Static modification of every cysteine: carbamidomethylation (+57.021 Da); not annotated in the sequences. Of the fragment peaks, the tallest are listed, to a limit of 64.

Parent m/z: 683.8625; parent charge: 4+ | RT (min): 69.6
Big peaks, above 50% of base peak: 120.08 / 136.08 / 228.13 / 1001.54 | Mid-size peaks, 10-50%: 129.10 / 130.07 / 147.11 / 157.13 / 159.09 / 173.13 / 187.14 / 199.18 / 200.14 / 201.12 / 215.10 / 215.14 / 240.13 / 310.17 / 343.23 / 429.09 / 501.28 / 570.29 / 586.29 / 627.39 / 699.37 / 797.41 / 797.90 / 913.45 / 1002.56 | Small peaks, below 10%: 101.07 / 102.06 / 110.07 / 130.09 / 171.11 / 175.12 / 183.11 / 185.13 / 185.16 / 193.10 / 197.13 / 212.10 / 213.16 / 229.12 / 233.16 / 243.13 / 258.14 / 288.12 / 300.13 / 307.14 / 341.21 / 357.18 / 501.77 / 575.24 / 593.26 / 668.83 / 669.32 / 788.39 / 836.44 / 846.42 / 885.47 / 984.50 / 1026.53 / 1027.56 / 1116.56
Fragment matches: {"147.11": "y1", "343.23": "y3", "627.39": "y6", "1001.54": "y9", "501.28": "y9++", "1116.56": "y10", "668.83": "y12++", "797.41": "y15++", "228.13": "b2", "341.21": "b3", "699.37": "b7", "913.45": "b9", "1026.53": "b10", "129.10": "y1-H2O", "130.09": "y1-NH3", "788.39": "y15-H2O++", "200.14": "a2", "171.11": "int AV", "173.13": "int SL-CO", "183.11": "int SL-H2O", "187.14": "int IT-CO", "197.13": "int PV", "201.12": "int SL", "212.10": "int PN", "215.10": "int VD", "215.14": "int IT", "229.12": "int DL", "240.13": "int LGS-H2O", "258.14": "int LGS", "288.12": "int TDA", "136.08": "imm. Y"}
Putative IDs:
1. INITDAAVDLLGSLGYDPNYGARPVK: 0.90
Modifications: none | Elemental formula: C122H194N32O39 | Theoretical neutral mass: 2731.4181 Da | Matched intensity: 59% | Order not fixed by the main ion series: I1-N2, T4-A7, V8-D9, G12-L14, G15-Y16, P18-Y20, G21-R23, P24-V25

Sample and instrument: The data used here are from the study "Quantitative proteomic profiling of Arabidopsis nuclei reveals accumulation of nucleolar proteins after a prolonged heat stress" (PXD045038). Species: Arabidopsis thaliana. Sample details: strain: Col-0; material: seedling nuclei; time: 15-day-old seedlings; medium: MS medium with 1% sucrose; extract: nuclear protein extract. Peptides were generated by digestion with trypsin. Measured on Q Exactive Plus.